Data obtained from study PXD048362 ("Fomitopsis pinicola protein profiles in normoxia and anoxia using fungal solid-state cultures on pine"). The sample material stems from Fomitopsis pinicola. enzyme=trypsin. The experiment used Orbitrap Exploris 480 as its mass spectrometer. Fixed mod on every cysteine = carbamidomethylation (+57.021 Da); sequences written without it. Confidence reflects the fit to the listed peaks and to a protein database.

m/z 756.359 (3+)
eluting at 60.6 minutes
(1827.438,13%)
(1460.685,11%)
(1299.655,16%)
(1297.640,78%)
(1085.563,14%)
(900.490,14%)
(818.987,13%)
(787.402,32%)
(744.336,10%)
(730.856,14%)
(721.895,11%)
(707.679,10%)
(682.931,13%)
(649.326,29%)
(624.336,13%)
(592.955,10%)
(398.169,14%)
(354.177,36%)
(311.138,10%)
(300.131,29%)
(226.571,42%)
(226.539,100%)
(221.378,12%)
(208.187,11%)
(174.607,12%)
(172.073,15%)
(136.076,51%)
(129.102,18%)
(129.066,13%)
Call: GANGVGYTSYPDNAIYDFSKK (90%)
Molecular formula: C102H147N25O34
Calculated monoisotopic mass: 2266.0542 Da
Share of listed intensity explained: 50%
Precursor neutral mass: 2266.055 Da
Peak labels:
624.336	y_5
787.402	y_6
900.490	y_7
1085.563	y_9
1297.640	y_11
649.326	y_11++
730.856	y_12++
129.066	b_2
300.131	b_4
129.102	y_1-H2O
172.073	internal-NG
398.169	internal-PDNA
136.076	immonium Y